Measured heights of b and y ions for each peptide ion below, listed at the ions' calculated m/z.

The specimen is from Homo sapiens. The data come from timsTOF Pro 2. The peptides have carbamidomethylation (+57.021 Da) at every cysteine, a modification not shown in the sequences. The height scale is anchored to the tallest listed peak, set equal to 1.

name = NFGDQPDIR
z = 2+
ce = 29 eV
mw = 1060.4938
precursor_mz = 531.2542
262.119 / 0.20 b2
288.203 / 0.44 y2
319.140 / 0.16 b3
434.167 / 0.54 b4
500.283 / 0.59 y4
562.226 / 0.19 b5
628.341 / 0.56 y5
743.368 / 0.03 y6
800.390 / 1.00 y7
887.389 / 0.08 b8
947.458 / 0.22 y8

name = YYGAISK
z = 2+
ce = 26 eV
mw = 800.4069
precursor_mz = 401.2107
234.145 / 0.60 y2
327.134 / 0.42 b2
347.229 / 1.00 y3
455.193 / 0.61 b4
475.287 / 0.33 y5
655.309 / 0.36 b6

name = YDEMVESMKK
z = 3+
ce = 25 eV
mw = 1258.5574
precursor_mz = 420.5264
275.208 / 0.22 y2
279.098 / 0.19 b2
406.248 / 0.17 y3
408.140 / 0.18 b3
426.720 / 0.16 y7^2
491.241 / 0.26 y8^2
493.280 / 0.46 y4
539.181 / 0.25 b4
548.754 / 0.31 y9^2
622.323 / 1.00 y5
638.249 / 0.25 b5
721.391 / 0.46 y6
852.432 / 0.41 y7

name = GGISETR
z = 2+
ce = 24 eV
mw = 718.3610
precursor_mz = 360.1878
276.167 / 0.32 y2
315.166 / 0.59 b4
405.209 / 0.45 y3
444.209 / 0.32 b5
492.241 / 1.00 y4
545.257 / 0.62 b6
605.325 / 0.48 y5

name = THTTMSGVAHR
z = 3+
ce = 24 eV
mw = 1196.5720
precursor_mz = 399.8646
239.114 / 0.11 b2
270.156 / 0.14 y5^2
312.178 / 0.06 y2
313.672 / 0.11 y6^2
340.162 / 0.08 b3
358.655 / 0.08 b7^2
379.192 / 0.12 y7^2
383.215 / 0.55 y3
441.209 / 0.17 b4
480.240 / 0.23 y9^2
482.283 / 0.13 y4
539.305 / 0.48 y5
548.769 / 0.08 y10^2
572.250 / 0.09 b5
626.337 / 1.00 y6
659.282 / 0.07 b6
716.303 / 0.28 b7
757.377 / 0.13 y7
815.372 / 0.10 b8
858.425 / 0.07 y8
886.409 / 0.01 b9
959.473 / 0.05 y9